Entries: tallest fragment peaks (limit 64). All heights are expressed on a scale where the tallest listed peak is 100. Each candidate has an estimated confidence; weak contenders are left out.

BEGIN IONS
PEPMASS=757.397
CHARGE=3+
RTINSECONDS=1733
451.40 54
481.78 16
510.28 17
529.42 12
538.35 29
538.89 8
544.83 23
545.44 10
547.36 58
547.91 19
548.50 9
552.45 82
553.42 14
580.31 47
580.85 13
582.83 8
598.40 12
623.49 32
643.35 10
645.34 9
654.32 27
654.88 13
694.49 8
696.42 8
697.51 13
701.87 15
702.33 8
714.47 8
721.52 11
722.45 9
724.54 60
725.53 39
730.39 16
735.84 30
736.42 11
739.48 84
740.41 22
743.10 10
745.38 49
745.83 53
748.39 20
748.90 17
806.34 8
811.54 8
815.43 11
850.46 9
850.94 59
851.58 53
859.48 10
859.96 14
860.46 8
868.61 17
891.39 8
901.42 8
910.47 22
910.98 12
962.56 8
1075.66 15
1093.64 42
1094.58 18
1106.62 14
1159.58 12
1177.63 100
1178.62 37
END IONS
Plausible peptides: {"(tmtpro)-AEEEQAGSAPGAGSTATK(tmtpro)": "99%"}
Calculated mass: 2269.1683 Da; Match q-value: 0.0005; Protein match: Rho GTPase-activating protein 45 (ARHGAP45, Q92619); Location: 426-443; Residues whose order the peaks leave open: A1-A6, G7-S8, P10-A12
Labelled peaks:
451.40 y1
547.36 y9 2+
552.45 y2
553.42 y2 isotope
580.31 b9-H2O 2+
582.83 y10 2+
623.49 y3
654.88 y12 2+
701.87 b12 2+
721.52 b13-H2O 2+
724.54 y4
730.39 b13 2+
811.54 y5
850.94 b16-H2O 2+
859.96 b16 2+
868.61 y6
910.47 b17 2+
962.56 b6
1093.64 y9
1094.58 y9 isotope
1106.62 b8
1159.58 b9-H2O
1177.63 b9
1178.62 b9 isotope

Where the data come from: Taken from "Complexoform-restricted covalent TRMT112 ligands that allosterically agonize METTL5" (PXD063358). Organism: Homo sapiens. Sample details: strain: Ramos; material: cells; extract: streptavidin enrichment of probe-labelled proteins (protein-directed ABPP); method: TMT multiplex, MS3, Orbitrap; multiplexed conditions: DMSO or competitors FWG-1A, FWG-1B, FWG-2A, FWG-2B (50 µM, 3 h) followed by alkyne probes FWG-3A, FWG-3B, FWG-4A, FWG-4B (10 µM, 1 h); fraction: 03. Proteins were cut into peptides with trypsin. Fragmentation used: CID. Expect fragment mass errors of up to 0.5 m/z.